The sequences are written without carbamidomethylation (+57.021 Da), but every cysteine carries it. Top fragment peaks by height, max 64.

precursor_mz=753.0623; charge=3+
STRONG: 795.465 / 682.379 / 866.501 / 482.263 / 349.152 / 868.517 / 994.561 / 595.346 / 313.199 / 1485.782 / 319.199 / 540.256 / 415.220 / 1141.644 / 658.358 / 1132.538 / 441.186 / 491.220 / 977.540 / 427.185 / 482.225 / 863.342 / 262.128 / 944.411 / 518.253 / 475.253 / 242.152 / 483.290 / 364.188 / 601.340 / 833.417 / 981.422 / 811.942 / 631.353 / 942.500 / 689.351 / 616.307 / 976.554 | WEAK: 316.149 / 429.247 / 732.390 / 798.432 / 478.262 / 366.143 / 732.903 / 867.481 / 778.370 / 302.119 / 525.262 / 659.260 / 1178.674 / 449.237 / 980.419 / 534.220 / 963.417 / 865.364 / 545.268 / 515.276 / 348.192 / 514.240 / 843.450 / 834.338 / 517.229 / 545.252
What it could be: {"GGFSSTQDTVVALQALSLYATK": "90%"}
PTMs: none; Formula: C100H161N25O34; Monoisotopic mass: 2256.1638 Da; Error: +0.6 ppm; Explained intensity: 48%; Backbone bonds with an ion: 9 of 21; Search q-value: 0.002; Observed mass: 2256.165 Da; Termini: one end was not made by the enzyme; Order not shown by the fragments: G1-S4, S5-V11, A12-L13, A20-K22
Marked peaks: 319.20 [y3] | 482.26 [y4] | 595.35 [y5] | 682.38 [y6] | 795.47 [y7] | 866.50 [y8] | 994.56 [y9] | 1178.67 [y11] | 349.15 [b4] | 976.55 [y9-H2O] | 977.54 [y9-NH3] | 963.42 [b10-NH3] | 1132.54 [b12-H2O] | 242.15 [LQ internal] | 316.15 [DTV internal] | 348.19 [LYA internal] | 364.19 [SLY internal] | 415.22 [DTVV internal]

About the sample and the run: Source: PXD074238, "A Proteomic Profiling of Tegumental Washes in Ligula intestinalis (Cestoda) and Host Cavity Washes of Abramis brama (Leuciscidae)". Conditions of this sample: extract: PBS wash with protease inhibitors. enzyme=trypsin. These spectra were measured on timsTOF Pro.